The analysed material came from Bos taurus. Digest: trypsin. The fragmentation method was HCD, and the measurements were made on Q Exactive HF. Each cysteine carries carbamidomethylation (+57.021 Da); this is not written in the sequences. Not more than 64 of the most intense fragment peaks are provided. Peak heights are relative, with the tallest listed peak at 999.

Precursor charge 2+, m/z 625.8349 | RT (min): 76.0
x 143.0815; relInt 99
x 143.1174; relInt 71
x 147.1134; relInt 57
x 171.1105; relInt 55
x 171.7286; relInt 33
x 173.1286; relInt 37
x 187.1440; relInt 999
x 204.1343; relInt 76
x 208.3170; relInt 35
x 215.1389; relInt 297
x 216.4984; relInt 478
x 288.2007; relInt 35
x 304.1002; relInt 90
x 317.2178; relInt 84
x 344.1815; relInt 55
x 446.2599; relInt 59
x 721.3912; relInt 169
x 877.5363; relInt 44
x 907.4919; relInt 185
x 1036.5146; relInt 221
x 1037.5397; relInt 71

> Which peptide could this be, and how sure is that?
1. TLESVFQELGK (firm, 99%)

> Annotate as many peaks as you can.
a2 = 187.1440, b2 = 215.1389, y8 = 907.4919, y6 = 721.3912, y3 = 317.2178, y2 = 204.1343, y4 = 446.2599, y1 = 147.1134, b3 = 344.1815

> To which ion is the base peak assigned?
The m/z 187.1440 peak is a2, meaning the first 2 residues (TL), charge 1+, minus CO.

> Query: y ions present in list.
y1, y2, y3, y4, y6 and y8.

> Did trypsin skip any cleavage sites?
No site was missed.